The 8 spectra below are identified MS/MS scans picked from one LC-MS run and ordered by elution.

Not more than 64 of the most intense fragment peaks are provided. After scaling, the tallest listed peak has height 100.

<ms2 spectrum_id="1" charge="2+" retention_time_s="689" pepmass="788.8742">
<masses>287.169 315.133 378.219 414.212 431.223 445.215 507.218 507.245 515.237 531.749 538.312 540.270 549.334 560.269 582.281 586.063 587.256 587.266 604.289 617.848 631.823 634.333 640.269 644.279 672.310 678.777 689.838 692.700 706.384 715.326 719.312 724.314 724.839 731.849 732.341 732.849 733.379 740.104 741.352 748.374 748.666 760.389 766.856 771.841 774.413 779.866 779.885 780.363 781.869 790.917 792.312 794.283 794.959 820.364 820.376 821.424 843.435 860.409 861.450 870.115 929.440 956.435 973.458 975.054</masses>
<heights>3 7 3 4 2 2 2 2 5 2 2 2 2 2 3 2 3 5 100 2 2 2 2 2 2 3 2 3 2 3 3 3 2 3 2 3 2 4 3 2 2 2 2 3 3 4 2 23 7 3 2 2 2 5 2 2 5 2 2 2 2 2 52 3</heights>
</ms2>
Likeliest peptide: (ac)-ASNVTNKTDPRSMN (prob. 0.99)
Modified residues: acetylation on the N-terminus
Assignments: 604.289 (y(5)); 719.312 (y(6)); 820.364 (y(7)); 531.749 (y(9)++); 582.281 (y(10)++); 631.823 (y(11)++); 732.341 (y(13)++); 315.133 (b(3)); 515.237 (b(5)); 973.458 (b(9)); 587.256 (y(5)-NH3); 956.435 (b(9)-NH3); 779.866 (parent-H2O++); 780.363 (parent-NH3++); 732.849 (y(13)++ 13C)

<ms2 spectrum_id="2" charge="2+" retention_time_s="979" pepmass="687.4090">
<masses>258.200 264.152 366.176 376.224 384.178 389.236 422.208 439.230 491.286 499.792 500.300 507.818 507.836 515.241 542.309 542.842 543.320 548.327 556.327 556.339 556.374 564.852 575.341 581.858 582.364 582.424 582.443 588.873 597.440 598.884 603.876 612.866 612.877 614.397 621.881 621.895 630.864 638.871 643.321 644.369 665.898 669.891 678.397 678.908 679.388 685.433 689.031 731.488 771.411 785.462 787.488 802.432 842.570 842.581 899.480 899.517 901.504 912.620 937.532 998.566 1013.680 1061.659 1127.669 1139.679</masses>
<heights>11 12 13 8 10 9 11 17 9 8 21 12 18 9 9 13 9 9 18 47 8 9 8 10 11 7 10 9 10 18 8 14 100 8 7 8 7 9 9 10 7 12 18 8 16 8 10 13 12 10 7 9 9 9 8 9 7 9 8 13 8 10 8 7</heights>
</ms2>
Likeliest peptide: PNTAMKKKVLLM (prob. 0.99)
Modified residues: none
Assignments: 376.224 (y(3)); 731.488 (y(6)); 1061.659 (y(9)); 581.858 (y(10)++); 638.871 (y(11)++); 643.321 (b(6)); 771.411 (b(7)); 899.517 (b(8)); 998.566 (b(9)); 499.792 (b(9)++); 556.339 (b(10)++); 612.877 (b(11)++); 842.570 (y(7)-NH3); 366.176 (b(4)-H2O); 491.286 (b(9)-NH3++); 603.876 (b(11)-H2O++); 678.397 (parent-H2O++); 582.364 (y(10)++ 13C)

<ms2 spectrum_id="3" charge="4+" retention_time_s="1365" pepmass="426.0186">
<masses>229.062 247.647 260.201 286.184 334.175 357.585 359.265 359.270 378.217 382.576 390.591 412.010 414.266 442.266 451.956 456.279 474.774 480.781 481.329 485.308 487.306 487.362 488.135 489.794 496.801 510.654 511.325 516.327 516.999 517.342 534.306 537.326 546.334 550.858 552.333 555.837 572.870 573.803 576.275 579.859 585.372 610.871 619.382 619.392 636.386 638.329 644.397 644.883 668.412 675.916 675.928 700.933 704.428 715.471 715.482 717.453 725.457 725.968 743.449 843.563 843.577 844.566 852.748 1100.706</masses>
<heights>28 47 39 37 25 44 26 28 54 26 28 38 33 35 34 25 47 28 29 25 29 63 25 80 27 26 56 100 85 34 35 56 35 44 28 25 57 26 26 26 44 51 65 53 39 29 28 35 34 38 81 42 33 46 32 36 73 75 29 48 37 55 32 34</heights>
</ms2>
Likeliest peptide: GPPVIHSGIKDLKVLK (prob. 0.99)
Modified residues: none
Assignments: 260.201 (y(2)); 359.265 (y(3)); 487.362 (y(4)); 715.471 (y(6)); 843.563 (y(7)); 1100.706 (y(10)); 550.858 (y(10)++); 619.382 (y(11)++); 675.928 (y(12)++); 725.457 (y(13)++); 516.327 (y(14)+++); 610.871 (y(11)-NH3++); 456.279 (DLKV internal); 485.308 (KDLK internal); 534.306 (PVIHS internal)

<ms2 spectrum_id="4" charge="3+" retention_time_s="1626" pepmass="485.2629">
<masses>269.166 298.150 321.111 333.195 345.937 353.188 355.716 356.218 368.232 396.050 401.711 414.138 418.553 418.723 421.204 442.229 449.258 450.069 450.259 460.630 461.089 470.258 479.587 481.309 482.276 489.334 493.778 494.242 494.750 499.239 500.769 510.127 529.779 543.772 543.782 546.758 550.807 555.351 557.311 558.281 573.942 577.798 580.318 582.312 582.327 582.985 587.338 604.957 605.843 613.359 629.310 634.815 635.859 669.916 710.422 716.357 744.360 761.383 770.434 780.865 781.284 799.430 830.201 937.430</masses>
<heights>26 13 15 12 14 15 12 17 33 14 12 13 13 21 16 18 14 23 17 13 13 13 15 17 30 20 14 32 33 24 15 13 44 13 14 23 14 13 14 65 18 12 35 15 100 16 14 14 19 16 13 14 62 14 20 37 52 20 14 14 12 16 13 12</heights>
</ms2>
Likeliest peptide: SRQWWKDVVLH (prob. 0.99)
Modified residues: none
Assignments: 269.166 (y(2)); 368.232 (y(3)); 582.327 (y(5)); 710.422 (y(6)); 355.716 (y(6)++); 558.281 (b(4)); 744.360 (b(5)); 494.242 (b(7)++); 543.782 (b(8)++); 479.587 (parent-NH3+++)

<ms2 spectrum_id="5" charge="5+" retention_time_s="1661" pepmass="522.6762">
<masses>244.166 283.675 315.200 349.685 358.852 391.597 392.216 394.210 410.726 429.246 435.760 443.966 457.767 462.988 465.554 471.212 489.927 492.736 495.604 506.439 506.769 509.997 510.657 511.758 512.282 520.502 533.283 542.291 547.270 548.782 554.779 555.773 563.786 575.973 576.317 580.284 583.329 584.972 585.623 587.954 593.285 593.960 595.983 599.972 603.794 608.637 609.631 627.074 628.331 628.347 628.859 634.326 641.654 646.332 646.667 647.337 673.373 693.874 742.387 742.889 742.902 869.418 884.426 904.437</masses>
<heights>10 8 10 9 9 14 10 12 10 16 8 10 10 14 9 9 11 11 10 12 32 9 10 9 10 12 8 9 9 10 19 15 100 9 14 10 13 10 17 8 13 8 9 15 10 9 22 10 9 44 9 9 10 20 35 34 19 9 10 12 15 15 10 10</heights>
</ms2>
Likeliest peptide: KEWLRSPDNPMNQRALPFNAPK (prob. 0.90)
Modified residues: none
Assignments: 244.166 (y(2)); 315.200 (y(3)); 429.246 (y(4)); 576.317 (y(5)); 673.373 (y(6)); 628.347 (y(11)++); 693.874 (y(12)++); 742.387 (y(13)++); 533.283 (y(14)+++); 506.769 (b(8)++); 563.786 (b(9)++); 608.637 (b(15)+++); 646.332 (b(16)+++); 392.216 (b(6)-NH3++); 554.779 (b(9)-H2O++); 603.794 (b(10)-NH3++); 646.667 (b(16)+++ 13C); 742.889 (y(13)++ 13C)

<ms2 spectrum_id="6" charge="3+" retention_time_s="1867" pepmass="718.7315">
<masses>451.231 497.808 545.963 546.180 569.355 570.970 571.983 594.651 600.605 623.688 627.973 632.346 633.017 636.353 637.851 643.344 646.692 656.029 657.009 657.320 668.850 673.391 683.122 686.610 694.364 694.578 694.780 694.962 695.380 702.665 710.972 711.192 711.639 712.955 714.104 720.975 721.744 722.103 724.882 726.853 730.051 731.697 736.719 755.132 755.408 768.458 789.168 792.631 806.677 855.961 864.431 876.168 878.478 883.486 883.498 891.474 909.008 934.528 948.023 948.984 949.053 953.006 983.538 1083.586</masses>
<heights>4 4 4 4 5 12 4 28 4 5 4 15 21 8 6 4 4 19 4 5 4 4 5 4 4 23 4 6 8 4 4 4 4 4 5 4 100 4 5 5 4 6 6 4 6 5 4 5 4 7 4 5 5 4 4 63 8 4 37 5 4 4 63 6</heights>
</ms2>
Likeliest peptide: VQKALDLDPSKTNVSGGAIALG (prob. 0.90)
Modified residues: none
Assignments: 636.353 (y(14)++); 768.458 (b(7)); 883.486 (b(8)); 755.408 (b(14)++); 855.961 (b(17)++); 891.474 (b(18)++); 948.023 (b(19)++); 983.538 (b(20)++)

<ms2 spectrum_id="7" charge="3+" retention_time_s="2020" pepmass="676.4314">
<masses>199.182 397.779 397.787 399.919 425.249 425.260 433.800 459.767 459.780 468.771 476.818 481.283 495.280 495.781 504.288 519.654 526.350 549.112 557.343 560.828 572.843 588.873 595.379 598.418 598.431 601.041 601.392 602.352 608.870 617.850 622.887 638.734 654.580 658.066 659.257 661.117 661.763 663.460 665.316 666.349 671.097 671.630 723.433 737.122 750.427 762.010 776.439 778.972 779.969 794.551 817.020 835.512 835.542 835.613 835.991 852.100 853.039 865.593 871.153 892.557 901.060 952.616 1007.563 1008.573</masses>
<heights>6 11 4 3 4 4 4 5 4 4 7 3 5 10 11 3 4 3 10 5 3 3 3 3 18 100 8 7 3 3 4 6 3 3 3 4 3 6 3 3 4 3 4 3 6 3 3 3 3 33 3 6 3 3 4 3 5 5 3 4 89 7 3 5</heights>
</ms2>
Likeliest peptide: LIPAPRGTGIVSAPVPKKLL (prob. 0.90)
Modified residues: none
Assignments: 598.431 (y(5)); 794.551 (y(7)); 397.779 (y(7)++); 865.593 (y(8)); 952.616 (y(9)); 476.818 (y(9)++); 526.350 (y(10)++); 817.020 (y(16)++); 901.060 (y(18)++); 601.041 (y(18)+++); 638.734 (y(19)+++); 892.557 (y(18)-NH3++); 572.843 (b(12)-H2O++); 199.182 (a(2)); 663.460 (PVPKKL internal)

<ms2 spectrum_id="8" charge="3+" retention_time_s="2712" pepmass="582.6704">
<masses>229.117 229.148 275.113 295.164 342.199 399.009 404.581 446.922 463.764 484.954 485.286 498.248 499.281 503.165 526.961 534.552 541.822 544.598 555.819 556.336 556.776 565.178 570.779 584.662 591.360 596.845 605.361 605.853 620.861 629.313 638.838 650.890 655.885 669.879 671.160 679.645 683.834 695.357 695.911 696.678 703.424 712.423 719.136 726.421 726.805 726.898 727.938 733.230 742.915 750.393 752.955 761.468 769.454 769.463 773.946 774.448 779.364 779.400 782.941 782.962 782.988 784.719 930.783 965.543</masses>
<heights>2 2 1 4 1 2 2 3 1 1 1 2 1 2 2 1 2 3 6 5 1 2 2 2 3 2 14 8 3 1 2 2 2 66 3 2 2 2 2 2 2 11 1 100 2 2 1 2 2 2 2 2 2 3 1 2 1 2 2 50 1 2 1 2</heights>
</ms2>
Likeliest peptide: NRLSRADIALVELLY (prob. 0.99)
Modified residues: none
Assignments: 295.164 (y(2)); 463.764 (b(8)++); 499.281 (b(9)++); 555.819 (b(10)++); 605.361 (b(11)++); 669.879 (b(12)++); 726.421 (b(13)++); 782.962 (b(14)++); 596.845 (b(11)-NH3++); 773.946 (b(14)-H2O++); 774.448 (b(14)-NH3++); 229.117 (DI internal)

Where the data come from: The sample originates from Mus musculus. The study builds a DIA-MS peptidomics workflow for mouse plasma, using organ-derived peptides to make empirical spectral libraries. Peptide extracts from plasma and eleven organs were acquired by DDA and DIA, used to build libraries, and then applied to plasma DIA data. Sample preparation did not include digestion with a protease. For these measurements the instrument was timsTOF HT.